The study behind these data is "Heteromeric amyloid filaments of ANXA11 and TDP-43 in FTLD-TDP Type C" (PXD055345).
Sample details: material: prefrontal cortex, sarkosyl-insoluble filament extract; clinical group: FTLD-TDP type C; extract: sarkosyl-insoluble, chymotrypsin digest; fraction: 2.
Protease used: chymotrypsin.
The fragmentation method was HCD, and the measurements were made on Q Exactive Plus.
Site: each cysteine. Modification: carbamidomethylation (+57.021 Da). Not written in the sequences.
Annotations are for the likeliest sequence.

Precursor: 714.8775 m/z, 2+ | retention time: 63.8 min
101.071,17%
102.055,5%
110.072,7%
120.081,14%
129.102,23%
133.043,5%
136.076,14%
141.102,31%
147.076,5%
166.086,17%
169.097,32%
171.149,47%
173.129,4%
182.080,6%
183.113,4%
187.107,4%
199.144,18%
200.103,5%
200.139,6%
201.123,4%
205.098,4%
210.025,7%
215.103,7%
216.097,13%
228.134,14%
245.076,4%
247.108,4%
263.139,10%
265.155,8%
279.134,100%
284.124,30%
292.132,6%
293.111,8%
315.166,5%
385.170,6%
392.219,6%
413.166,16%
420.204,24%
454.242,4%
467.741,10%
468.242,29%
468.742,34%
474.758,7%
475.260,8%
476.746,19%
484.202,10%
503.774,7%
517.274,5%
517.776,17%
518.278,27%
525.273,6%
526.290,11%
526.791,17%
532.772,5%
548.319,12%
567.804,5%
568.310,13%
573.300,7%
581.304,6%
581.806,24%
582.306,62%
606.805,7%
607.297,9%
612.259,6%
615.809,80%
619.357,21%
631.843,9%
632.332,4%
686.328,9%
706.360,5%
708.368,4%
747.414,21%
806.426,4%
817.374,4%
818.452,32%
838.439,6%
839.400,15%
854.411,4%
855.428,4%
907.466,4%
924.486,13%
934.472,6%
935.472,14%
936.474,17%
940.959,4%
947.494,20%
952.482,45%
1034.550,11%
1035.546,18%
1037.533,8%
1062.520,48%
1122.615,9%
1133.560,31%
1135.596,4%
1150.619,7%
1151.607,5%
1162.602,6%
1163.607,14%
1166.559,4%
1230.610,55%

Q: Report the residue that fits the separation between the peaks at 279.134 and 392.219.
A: Difference 113.085, in line with leucine or isoleucine (L/I) (residue mass 113.084).

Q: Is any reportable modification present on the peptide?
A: The answer is no.

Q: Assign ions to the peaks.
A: 182.080 [y1]; 279.134 [y2]; 392.219 [y3]; 548.319 [y4]; 619.357 [y5]; 747.414 [y6]; 818.452 [y7]; 947.494 [y8]; 1062.520 [y9]; 1133.560 [y10]; 1230.610 [y11]; 615.809 [y11++]; 199.144 [b2]; 1037.533 [b10]; 1150.619 [b11]; 606.805 [y11-H2O++]; 607.297 [y11-NH3++]; 171.149 [a2]; 706.360 [parent-NH3++]; 284.124 [internal-PAD]; 413.166 [internal-PADE]; 484.202 [internal-PADEA]; 612.259 [internal-PADEAQ]; 101.071 [immonium Q]; 102.055 [immonium E]; 136.076 [immonium Y]

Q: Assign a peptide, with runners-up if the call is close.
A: VVPADEAQARIPY - 99%